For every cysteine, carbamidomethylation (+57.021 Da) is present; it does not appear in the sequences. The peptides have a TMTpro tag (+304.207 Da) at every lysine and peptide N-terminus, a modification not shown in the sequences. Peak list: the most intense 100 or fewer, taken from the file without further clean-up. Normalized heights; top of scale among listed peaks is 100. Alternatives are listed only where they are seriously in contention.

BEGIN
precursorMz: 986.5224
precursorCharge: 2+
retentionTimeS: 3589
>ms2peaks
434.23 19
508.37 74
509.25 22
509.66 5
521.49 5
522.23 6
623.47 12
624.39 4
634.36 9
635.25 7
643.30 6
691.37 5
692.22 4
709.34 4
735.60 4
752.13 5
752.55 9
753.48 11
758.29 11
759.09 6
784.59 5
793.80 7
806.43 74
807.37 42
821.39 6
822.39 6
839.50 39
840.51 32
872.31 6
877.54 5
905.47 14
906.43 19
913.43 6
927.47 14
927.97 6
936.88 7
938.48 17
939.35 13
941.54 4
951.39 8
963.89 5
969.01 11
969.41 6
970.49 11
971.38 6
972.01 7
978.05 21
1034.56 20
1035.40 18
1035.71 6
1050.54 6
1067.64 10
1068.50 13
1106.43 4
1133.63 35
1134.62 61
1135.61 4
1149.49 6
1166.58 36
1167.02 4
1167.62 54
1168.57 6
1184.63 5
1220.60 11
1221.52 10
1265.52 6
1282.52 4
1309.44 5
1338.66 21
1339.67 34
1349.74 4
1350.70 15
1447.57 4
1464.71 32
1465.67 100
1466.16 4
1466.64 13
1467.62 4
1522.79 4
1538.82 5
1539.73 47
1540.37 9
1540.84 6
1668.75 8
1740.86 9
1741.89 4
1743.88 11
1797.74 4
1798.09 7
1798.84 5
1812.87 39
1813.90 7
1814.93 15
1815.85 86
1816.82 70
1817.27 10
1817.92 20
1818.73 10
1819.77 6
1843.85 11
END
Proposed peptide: ESLGDVEVSEDGK [0.99]
Mods: only the fixed ones; Bond coverage: 10 of 12; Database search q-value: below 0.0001; Protein's organism: Streptomyces formicae; Precursor neutral mass: 1971.030 Da; Residues the ladder does not order: S2-L3, G12-K13
Peak annotations:
- y2, 508.37
- y3, 623.47
- y4, 752.55
- y5, 839.50
- y6, 938.48
- y7, 1067.64
- y8, 1166.58
- y10, 1338.66
- y12, 1538.82
- b1, 434.23
- b3, 634.36
- b4, 691.37
- b5, 806.43
- b6, 905.47
- b7, 1034.56
- b8, 1133.63
- b9, 1220.60
- b10, 1349.74
- b11, 1464.71
- y5-H2O, 821.39
- y5-NH3, 822.39
- y7-NH3, 1050.54
- a6, 877.54
- y2 13C, 509.25
- y3 13C, 624.39
- b5 13C, 807.37
- y6 13C, 939.35
- b9 13C, 1221.52

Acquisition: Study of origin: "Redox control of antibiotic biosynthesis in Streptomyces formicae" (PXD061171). Organism(s): Streptomyces formicae. Recorded for this sample: material: whole-cell biomass; medium: SFM agar; time: 5 days growth. Protease for the digest: trypsin. Instrument: Orbitrap Eclipse; fragmentation: CID. Fragment tolerance: 0.5 m/z.